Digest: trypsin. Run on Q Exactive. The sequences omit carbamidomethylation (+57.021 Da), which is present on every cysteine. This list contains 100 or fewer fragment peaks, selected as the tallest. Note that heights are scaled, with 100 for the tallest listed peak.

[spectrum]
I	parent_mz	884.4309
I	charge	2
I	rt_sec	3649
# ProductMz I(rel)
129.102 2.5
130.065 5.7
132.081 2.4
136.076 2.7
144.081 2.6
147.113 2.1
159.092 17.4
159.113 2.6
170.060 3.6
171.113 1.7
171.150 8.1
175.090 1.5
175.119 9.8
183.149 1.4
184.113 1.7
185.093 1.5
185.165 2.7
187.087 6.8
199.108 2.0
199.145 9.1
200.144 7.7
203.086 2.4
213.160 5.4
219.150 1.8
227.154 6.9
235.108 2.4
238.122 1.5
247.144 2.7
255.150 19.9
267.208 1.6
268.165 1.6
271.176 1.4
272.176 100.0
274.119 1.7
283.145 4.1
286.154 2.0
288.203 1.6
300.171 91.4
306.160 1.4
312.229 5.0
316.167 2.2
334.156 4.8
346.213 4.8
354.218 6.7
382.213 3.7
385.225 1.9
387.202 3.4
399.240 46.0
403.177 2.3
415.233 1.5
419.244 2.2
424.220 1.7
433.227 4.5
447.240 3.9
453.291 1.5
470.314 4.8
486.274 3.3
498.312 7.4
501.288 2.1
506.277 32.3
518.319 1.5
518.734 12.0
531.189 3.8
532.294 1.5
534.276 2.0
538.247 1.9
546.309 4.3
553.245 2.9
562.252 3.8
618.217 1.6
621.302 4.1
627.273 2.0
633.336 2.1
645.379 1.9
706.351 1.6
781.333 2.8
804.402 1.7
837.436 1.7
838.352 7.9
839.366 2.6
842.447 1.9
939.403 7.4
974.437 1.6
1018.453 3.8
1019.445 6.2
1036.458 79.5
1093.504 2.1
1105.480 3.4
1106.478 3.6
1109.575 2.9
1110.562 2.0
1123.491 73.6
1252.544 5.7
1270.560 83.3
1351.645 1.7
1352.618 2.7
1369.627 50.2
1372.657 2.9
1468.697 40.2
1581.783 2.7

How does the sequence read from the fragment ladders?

The precursor sits at m/z 884.4309 with charge 2+, so the neutral mass is 1766.847 Da.

Here is the y series, read from the C-terminus and starting from water plus a proton (19.018):
y1 175.119: +156.101 = R
y2 288.203: +113.084 = L/I
y3 419.244: +131.041 = M
y4 506.277: +87.033 = S
y5 621.302: +115.025 = D
y6 781.333: +160.031 = C(+57.02)
y7 838.352: +57.019 = G
y8 939.403: +101.051 = T
y9 1036.458: +97.055 = P
y10 1123.491: +87.033 = S
y11 1270.560: +147.069 = F
y12 1369.627: +99.067 = V
y13 1468.697: +99.070 = V
y14 1581.783: +113.086 = L/I
The whole peptide (MH+) lies 186.07 above the last y ion, matching W

The b series is read from the N-terminus and starts from a proton (1.007):
b2 300.171: +299.164 = possibly L/I + W
b3 399.240: +99.069 = V
b4 498.312: +99.072 = V
b5 645.379: +147.067 = F

With a calculated mass of 1766.848 Da, WIVVFSPTGCDSMLR is the matched peptide. The mass differences alone cannot distinguish L from I.

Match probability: 99%
Annotation: 159.092 (imm. W); 171.113 (internal PT-CO); 171.150 (internal VV-CO); 175.119 (y1); 185.093 (internal SP); 185.165 (internal IV-CO); 199.108 (internal PT); 199.145 (internal VV); 213.160 (internal IV); 219.150 (internal VF-CO); 235.108 (internal FS); 247.144 (internal VF); 271.176 (y2-NH3); 272.176 (a2); 288.203 (y2); 300.171 (b2); 312.229 (internal IVV); 346.213 (internal VVF); 399.240 (b3); 419.244 (y3); 470.314 (a4); 498.312 (b4); 506.277 (y4); 518.734 (y9^2); 531.189 (internal PTGCD); 553.245 (y10-H2O^2); 562.252 (y10^2); 618.217 (internal PTGCDS); 621.302 (y5); 627.273 (y11-NH3^2); 645.379 (b5); 781.333 (y6); 838.352 (y7); 939.403 (y8); 1018.453 (y9-H2O); 1036.458 (y9); 1105.480 (y10-H2O); 1106.478 (y10-H2O+i); 1123.491 (y10); 1252.544 (y11-H2O); 1270.560 (y11); 1369.627 (y12); 1468.697 (y13); 1581.783 (y14)